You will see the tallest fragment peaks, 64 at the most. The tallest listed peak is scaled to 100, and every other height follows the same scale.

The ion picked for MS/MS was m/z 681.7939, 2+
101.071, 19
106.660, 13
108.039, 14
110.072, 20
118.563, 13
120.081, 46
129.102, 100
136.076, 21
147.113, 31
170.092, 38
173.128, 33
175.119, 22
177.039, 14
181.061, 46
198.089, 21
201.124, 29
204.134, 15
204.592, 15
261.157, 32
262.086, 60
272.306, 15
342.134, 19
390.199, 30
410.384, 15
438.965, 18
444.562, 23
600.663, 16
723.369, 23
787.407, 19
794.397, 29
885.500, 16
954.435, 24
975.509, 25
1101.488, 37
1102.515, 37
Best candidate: NM(ox)FC(cam)AGYLEGGK
Match confidence: confident
Also possible: nothing close
PTMs: oxidation on M2 and carbamidomethylation on C4 | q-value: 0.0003 | Species: Bos taurus | Cleavage: one end was not made by the enzyme | Order not fixed by the main ion series: N1-M2, G6-L8
Peak annotations: 129.102 y1-H2O; 262.086 b2; 120.081 immonium F; 261.157 y3; 147.113 y1; 390.199 y4; 794.397 y8; 954.435 y9; 723.369 y7; 198.089 b2-CH4SO; 136.076 immonium Y; 204.134 y2

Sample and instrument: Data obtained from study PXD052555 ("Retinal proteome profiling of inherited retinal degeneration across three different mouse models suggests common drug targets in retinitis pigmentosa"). The sample was prepared from Mus musculus. The sample: material: retina; genotype: wild type; health: healthy; time: postnatal day 38; setting: dark rearing to postnatal day 28, then cyclic light rearing for 9 days; sex: male. Proteolytic enzyme: trypsin. The instrument in this experiment was Q Exactive; ions were fragmented by HCD.